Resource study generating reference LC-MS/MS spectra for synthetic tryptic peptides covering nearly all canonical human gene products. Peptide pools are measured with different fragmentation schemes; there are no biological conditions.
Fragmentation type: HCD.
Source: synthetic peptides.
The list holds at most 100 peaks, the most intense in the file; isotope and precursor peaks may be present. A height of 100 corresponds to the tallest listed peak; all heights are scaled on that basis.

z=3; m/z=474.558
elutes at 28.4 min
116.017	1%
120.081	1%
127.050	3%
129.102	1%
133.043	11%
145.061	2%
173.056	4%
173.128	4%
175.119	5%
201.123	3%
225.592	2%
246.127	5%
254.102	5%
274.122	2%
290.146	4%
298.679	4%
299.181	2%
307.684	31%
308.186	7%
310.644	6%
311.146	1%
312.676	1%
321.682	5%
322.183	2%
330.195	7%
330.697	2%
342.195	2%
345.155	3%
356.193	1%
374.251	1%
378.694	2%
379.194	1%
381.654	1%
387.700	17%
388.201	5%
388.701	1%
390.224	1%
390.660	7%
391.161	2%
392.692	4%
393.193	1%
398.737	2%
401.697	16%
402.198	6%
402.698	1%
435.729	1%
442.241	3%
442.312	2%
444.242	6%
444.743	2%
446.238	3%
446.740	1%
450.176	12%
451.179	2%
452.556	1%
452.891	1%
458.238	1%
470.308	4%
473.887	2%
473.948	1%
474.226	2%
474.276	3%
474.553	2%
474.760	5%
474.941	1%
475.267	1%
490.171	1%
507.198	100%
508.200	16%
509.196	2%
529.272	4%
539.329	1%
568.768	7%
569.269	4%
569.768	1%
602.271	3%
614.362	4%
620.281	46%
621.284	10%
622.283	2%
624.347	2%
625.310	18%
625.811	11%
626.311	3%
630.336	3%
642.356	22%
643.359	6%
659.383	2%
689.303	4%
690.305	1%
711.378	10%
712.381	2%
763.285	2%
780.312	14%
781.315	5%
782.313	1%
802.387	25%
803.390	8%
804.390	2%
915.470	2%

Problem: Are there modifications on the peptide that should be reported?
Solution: Yes, the peptide has carbamidomethylation on C7 and carbamidomethylation on C10.

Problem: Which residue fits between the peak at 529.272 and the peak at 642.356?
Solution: A residue mass of 113.084, that of leucine or isoleucine (L/I), matches the observed gap of 113.084.

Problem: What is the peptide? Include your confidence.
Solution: GDLRSIC[Carbamidomethyl]IGC[Carbamidomethyl]DR
Confidence: confident, 99%
Also possible: nothing close

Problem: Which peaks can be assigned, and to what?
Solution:
133.043 → immonium C(cam)
145.061 → a2
173.056 → b2
173.128 → int(SI-CO)
175.119 → y1
201.123 → int(SI)
225.592 → y3^2+
246.127 → int(IC[Carbamidomethyl]-CO)
254.102 → y4^2+
274.122 → int(IC[Carbamidomethyl])
290.146 → y2
310.644 → y5^2+
311.146 → y5^2+ iso1
312.676 → b6-H2O^2+
321.682 → b6^2+
322.183 → b6^2+ iso1
381.654 → y6-H2O^2+
390.660 → y6^2+
391.161 → y6^2+ iso1
392.692 → b7-H2O^2+
393.193 → b7-H2O^2+ iso1
401.697 → b7^2+
402.198 → b7^2+ iso1
402.698 → b7^2+ iso2
442.241 → b4
450.176 → y3
451.179 → y3 iso1
458.238 → b8^2+
470.308 → int(LRSI)
490.171 → y4-NH3
507.198 → y4
508.200 → y4 iso1
529.272 → b5
568.768 → y9^2+
569.269 → y9^2+ iso1
569.768 → y9^2+ iso2
602.271 → y5-H2O
614.362 → a6
620.281 → y5
621.284 → y5 iso1
622.283 → y5 iso2
624.347 → b6-H2O
625.310 → y10^2+
625.811 → y10^2+ iso1
626.311 → y10^2+ iso2
642.356 → b6
643.359 → b6 iso1
763.285 → y6-NH3
780.312 → y6
781.315 → y6 iso1
782.313 → y6 iso2
802.387 → b7
803.390 → b7 iso1
804.390 → b7 iso2
915.470 → b8